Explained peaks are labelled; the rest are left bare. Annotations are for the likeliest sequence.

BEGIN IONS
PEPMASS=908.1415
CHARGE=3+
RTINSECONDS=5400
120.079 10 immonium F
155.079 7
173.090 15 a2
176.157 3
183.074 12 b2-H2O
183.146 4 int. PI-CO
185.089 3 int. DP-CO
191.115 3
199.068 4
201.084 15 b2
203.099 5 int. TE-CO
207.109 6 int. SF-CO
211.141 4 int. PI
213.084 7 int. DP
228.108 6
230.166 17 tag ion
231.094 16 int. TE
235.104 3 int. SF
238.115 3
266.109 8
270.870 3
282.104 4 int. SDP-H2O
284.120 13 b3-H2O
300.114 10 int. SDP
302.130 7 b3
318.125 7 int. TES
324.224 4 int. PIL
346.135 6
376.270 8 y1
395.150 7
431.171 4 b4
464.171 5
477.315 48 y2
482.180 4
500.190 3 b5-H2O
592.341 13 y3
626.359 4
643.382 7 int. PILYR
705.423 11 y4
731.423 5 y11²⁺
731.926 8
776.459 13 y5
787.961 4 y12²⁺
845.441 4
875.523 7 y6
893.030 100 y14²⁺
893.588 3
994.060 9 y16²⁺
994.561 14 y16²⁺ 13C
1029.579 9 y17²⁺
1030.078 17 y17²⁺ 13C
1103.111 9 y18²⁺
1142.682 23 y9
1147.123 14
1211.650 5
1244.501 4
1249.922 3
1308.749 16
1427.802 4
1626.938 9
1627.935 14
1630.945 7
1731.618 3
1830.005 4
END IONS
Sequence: EATESFASDPILYRPVAVALDTK(tmt)
P(correct): 99%
Next best: none in contention
Molecular formula: C120[13C]4H197N28[15N]O39 | Theoretical neutral mass: 2721.4428 Da | Share of listed intensity explained: 74% | Bond coverage: 16 of 22 | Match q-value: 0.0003 | Organism: Mus musculus | Residues the ladder does not order: E1-A2, S8-D9, P10-I11, Y13-R14, P15-A17

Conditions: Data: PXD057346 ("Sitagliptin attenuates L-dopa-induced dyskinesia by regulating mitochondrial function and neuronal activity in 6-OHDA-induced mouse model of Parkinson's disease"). The sample was taken from Mus musculus. Recorded for this sample: run type: fraction series; material: striatum; mixed conditions: vehicle + L-dopa and sitagliptin + L-dopa; fraction: fraction 09. Peptides were produced with trypsin as the protease. Tandem mass spectra were obtained on Orbitrap Exploris 240 by means of HCD fragmentation.